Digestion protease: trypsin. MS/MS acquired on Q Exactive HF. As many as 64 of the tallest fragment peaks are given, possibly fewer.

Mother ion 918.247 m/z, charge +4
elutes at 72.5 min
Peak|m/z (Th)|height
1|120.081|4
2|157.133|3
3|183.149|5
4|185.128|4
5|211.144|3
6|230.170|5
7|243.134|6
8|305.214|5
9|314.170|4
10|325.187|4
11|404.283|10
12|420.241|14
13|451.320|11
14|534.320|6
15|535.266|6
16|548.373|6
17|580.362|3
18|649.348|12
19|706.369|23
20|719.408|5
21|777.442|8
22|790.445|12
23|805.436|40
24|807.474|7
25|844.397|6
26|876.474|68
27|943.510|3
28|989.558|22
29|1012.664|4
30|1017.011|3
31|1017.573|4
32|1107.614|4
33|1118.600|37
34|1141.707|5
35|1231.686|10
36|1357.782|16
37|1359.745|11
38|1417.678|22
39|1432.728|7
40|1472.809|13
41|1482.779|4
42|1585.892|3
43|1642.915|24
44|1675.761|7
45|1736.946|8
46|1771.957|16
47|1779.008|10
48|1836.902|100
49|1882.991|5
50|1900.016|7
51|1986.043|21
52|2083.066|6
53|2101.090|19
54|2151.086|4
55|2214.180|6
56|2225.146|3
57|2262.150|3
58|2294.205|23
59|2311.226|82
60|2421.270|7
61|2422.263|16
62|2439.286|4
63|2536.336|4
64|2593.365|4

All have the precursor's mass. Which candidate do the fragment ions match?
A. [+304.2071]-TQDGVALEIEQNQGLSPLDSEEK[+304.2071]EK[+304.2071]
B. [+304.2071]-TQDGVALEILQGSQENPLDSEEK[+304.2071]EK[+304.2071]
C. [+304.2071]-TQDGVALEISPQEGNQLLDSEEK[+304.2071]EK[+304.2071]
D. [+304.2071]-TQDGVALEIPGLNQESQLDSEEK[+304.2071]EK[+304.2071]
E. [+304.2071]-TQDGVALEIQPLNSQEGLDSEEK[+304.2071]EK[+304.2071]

E, peptide [+304.2071]-TQDGVALEIQPLNSQEGLDSEEK[+304.2071]EK[+304.2071]. Count the b and y ions that match: 17 for A, 17 for B, 17 for C, 17 for D and 23 for E.

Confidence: secure, 99%
Fragment assignments:
* 157.133 = AL-CO internal
* 183.149 = PL-CO internal
* 185.128 = AL internal
* 211.144 = PL internal
* 243.134 = LE internal
* 305.214 = tag ion
* 314.170 = ALE internal
* 325.187 = PLN internal
* 451.320 = y1+
* 534.320 = b2+
* 580.362 = y2+
* 649.348 = b3+
* 706.369 = b4+
* 777.442 = a5+
* 805.436 = b5+
* 876.474 = b6+
* 989.558 = b7+
* 1012.664 = y3+
* 1118.600 = b8+
* 1141.707 = y4+
* 1231.686 = b9+
* 1357.782 = y6+
* 1359.745 = b10+
* 1472.809 = y7+
* 1585.892 = y8+
* 1642.915 = y9+
* 1771.957 = y10+
* 1882.991 = y11-NH3+
* 1900.016 = y11+
* 2083.066 = y13-H2O+
* 2101.090 = y13+
* 2214.180 = y14+
* 2294.205 = y15-NH3+
* 2311.226 = y15+
* 2421.270 = y16-H2O+
* 2422.263 = y16-NH3+
* 2439.286 = y16+